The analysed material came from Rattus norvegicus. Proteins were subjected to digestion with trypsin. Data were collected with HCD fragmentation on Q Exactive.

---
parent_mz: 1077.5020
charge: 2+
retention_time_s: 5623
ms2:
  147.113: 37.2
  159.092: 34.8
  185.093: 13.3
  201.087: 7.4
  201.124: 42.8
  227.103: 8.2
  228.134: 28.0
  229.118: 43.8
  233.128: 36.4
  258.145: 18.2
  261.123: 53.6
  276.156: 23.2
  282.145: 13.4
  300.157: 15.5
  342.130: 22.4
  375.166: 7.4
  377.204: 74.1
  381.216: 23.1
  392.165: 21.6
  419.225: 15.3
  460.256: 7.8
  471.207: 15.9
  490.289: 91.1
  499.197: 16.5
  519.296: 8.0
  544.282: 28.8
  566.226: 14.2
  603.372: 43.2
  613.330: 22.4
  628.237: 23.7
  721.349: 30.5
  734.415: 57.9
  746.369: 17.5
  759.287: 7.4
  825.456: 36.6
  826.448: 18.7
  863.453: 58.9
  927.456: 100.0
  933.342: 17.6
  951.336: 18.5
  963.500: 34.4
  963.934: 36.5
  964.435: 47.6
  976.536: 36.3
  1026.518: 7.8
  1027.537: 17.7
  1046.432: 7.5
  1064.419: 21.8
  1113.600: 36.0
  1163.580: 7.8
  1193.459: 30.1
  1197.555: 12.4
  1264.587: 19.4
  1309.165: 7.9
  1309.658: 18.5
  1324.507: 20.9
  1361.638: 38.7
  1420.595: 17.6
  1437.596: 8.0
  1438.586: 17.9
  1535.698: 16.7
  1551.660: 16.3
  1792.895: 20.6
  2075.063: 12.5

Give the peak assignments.
y1: 147.113
b2: 228.134
y2-H2O: 258.145
y2: 276.156
int NPY: 375.166
y3: 377.204
int PYM: 392.165
y4: 490.289
int PC(triox)HI: 499.197
int PYMSS: 566.226
y5: 603.372
int PC(triox)HIE: 628.237
y6: 734.415
y7: 863.453
y16++: 963.934
y16++ isotope: 964.435
y8: 976.536
y9: 1113.600
y10: 1264.587
y11: 1361.638
b12: 1420.595
y13: 1535.698

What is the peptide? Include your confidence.
INPYMSSPC(triox)HIEMILTEK
Reliability: 0.90
Runners-up: -

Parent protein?
Large ribosomal subunit protein uL22 (Rpl17, P24049), residues 136 to 153; it is shared, with other genes numbering 2.

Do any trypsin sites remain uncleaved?
No site was missed.

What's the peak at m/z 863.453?
You are looking at y7 at m/z 863.453, which corresponds to the last 7 residues (EMILTEK), charge 1+.

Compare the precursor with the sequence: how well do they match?
Calculation gives m/z 1077.4994, hence an error of +2.4 ppm.